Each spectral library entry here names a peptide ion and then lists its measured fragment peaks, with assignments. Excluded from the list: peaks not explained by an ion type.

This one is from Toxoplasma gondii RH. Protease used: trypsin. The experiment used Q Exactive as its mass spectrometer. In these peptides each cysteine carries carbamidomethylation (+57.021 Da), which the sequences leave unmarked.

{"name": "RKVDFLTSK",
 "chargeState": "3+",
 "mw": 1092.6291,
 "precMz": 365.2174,
 "data": [[84.081, 100, "immonium K-NH3"], [86.097, 74, "immonium L/I"], [120.081, 48, "immonium F"], [129.103, 65, "y1-H2O"], [130.087, 31, "y1-NH3"], [147.113, 25, "y1"], [234.145, 19, "y2"], [335.194, 9, "y3"], [499.302, 20, "b4"]]}
ID confidence: 0.99